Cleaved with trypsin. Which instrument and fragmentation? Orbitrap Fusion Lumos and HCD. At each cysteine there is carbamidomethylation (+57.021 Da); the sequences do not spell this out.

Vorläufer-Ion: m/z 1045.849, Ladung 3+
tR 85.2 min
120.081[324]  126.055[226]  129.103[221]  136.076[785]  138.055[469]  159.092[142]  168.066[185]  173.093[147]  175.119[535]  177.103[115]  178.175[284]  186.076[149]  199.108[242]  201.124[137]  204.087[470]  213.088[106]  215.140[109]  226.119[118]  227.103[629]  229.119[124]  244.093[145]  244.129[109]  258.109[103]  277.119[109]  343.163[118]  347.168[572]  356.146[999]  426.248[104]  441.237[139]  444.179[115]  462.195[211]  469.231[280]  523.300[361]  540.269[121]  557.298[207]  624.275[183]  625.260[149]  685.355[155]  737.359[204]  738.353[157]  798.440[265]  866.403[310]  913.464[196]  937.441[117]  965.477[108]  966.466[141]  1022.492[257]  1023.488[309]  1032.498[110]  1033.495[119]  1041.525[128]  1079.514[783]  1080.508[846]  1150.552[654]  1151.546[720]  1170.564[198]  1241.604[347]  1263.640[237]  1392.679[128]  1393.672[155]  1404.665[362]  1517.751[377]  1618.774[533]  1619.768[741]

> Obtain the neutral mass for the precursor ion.
(m/z − 1.00728) × 3 = 3134.525 Da.

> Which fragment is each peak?
175.119 [y1] | 347.168 [y3] | 624.275 [y5] | 737.359 [y6] | 866.403 [y7] | 965.477 [y8] | 1022.492 [y9] | 1079.514 [y10] | 1150.552 [y11] | 1263.640 [y12] | 1392.679 [y13] | 1618.774 [y15] | 244.129 [b2] | 557.298 [b5] | 685.355 [b6] | 798.440 [b7] | 913.464 [b8] | 1041.525 [b9] | 1170.564 [b10] | 1241.604 [b11] | 1404.665 [b12] | 1517.751 [b13] | 226.119 [b2-H2O] | 227.103 [b2-NH3] | 201.124 [int. ID-CO] | 229.119 [int. ID] | 244.093 [int. DQ] | 258.109 [int. QE] | 343.163 [int. DVQ] | 356.146 [int. PEE] | 469.231 [int. LPEE] | 540.269 [int. PEEIA] | 136.076 [imm Y] | 1023.488 [y9 iso1] | 1151.546 [y11 iso1] | 1393.672 [y13 iso1] | 1619.768 [y15 iso1]

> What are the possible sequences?
KDVDVQIDQEAYLPEEIAGGVEIYNGDR, confident

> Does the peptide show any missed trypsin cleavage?
Cleavage was missed after K1, for a total of 1.